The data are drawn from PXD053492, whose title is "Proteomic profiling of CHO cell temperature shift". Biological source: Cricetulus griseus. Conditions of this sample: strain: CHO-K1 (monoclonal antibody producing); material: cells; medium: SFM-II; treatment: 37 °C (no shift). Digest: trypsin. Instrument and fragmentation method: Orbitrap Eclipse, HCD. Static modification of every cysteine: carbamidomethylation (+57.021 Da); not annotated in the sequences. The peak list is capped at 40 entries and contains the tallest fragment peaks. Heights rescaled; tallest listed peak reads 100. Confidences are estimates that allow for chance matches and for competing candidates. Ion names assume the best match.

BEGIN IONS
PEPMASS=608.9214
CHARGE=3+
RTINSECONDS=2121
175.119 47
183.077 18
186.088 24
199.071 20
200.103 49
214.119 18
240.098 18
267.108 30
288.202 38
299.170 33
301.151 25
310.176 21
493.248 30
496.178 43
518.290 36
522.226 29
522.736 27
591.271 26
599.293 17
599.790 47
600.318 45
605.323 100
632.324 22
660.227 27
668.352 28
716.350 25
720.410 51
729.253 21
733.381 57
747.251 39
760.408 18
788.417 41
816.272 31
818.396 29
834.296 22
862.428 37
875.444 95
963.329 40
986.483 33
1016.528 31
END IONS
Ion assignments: y1+ 175.12; y2+ 288.20; y4+ 518.29; y5+ 605.32; y6+ 733.38; y7+ 862.43; b2+ 267.11; b5+ 660.23; b6+ 747.25; b7+ 834.30; b8+ 963.33; y6-NH3+ 716.35; b6-H2O+ 729.25; b7-H2O+ 816.27
What it could be: {"HEYDDSSEEQSTEIR": 0.99}
Chemical formula: C73H109N21O34
Precursor error: -1.2 ppm
Share of listed intensity explained: 40%
Bond coverage: 10 of 14
From protein: RNA-binding protein 10 (Rbm10, A0A8C2MGY5)
Organism: Cricetulus griseus
Precursor neutral mass: 1823.742 Da
Looks chimeric with: AAAQSGVEDLQK (2+), giving b3+ 214.12; y5+ 632.32; y7+ 788.42; y8+ 875.44